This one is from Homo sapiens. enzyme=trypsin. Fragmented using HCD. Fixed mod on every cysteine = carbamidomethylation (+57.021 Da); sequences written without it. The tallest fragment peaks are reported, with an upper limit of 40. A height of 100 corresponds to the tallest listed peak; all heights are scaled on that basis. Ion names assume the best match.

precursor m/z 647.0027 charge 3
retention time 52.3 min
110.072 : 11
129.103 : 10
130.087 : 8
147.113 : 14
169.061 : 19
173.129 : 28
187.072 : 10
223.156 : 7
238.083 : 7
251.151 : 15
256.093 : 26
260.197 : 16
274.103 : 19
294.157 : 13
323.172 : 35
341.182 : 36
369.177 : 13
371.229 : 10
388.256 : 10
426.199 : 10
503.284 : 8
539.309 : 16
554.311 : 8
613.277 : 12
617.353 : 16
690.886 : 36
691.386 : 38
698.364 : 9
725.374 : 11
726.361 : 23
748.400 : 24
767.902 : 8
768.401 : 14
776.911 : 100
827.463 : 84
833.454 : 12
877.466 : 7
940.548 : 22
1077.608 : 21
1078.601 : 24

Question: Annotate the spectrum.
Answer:
147.113 → y1 +K
260.197 → y2 +L
388.256 → y3 +Q
503.284 → y4 +D
827.463 → y7 +PNL
940.548 → y8 +L
1077.608 → y9 +H
539.309 → y9 2+
617.353 → y11 2+ +GV
690.886 → y12 2+ +F
748.400 → y13 2+ +N(deam)
776.911 → y14 2+ +G
833.454 → y15 2+ +L
187.072 → b2 +EG
274.103 → b3 +S
129.103 → y1-H2O
130.087 → y1-NH3
371.229 → y3-NH3
767.902 → y14-H2O 2+
768.401 → y14-NH3 2+
169.061 → b2-H2O
256.093 → b3-H2O
369.177 → b4-H2O
426.199 → b5-H2O
223.156 → int HL-CO
251.151 → int HL
294.157 → int GVH
110.072 → immonium H
691.386 → y12 2+ isotope

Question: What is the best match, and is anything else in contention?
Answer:
- EGSLGN(deam)FGVHLPNLDQLK	99%

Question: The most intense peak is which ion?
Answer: The annotation at m/z 776.911 is y14 2+, which stands for the last 14 residues (GNFGVHLPNLDQLK), charge 2+.

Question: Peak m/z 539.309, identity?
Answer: mz=539.309; ion=y9 2+; description=the last 9 residues (HLPNLDQLK), charge 2+

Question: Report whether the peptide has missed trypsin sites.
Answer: The peptide contains none.